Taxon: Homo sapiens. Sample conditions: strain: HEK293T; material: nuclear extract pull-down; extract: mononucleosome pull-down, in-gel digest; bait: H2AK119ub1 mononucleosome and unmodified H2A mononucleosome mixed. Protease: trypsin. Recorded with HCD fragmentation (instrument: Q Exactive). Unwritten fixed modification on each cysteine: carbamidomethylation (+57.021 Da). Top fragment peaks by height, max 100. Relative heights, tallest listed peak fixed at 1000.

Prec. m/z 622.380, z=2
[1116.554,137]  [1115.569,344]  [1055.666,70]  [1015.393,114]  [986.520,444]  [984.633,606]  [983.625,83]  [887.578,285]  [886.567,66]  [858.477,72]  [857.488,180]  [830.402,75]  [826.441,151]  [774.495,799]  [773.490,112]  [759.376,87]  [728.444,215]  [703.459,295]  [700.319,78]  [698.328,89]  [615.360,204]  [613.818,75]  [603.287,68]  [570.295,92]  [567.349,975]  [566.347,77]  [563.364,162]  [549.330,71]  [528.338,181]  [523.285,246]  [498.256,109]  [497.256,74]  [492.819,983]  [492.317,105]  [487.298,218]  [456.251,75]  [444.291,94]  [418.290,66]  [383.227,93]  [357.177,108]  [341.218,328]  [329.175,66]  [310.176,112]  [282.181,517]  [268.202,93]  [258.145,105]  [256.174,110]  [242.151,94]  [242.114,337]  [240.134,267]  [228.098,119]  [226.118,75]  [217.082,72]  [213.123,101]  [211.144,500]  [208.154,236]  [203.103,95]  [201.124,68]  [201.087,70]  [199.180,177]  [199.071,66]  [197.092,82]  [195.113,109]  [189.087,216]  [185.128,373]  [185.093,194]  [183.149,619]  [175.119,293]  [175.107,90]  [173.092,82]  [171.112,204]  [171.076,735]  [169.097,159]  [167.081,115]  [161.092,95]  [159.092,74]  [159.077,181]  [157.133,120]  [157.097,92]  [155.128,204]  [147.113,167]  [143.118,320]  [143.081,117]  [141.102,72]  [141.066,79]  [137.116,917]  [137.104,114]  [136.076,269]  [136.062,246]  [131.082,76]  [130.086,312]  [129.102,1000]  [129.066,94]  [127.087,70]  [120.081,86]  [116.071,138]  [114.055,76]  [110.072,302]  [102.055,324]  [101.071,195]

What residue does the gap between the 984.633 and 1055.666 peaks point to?
They sit 71.033 apart, and that matches alanine (A) (residue mass 71.037).

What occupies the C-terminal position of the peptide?
R, that is, arginine.

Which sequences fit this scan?
STAPIAK(+8)PLATR(+10) - 0.99

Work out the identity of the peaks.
{"y(9)^2+": 492.819, "y(5)": 567.349, "y(7)": 774.495, "b(2)-H2O": 171.076, "y(9)": 984.633, "API internal": 282.181, "y(1)": 185.128, "b(3)-H2O": 242.114, "y(6)": 703.459, "y(8)": 887.578, "b(6)-H2O": 523.285, "b(2)": 189.087, "y(10)^2+": 528.338, "b(4)": 357.177, "a(2)": 161.092, "y(8)^2+": 444.291, "TAPI internal": 383.227, "y(10)": 1055.666, "PIAK(+8) internal": 418.290}

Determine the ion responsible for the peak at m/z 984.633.
The annotation at m/z 984.633 is y(9), which stands for the last 9 residues (PIAKPLATR), charge 1+.

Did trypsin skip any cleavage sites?
The peptide contains none.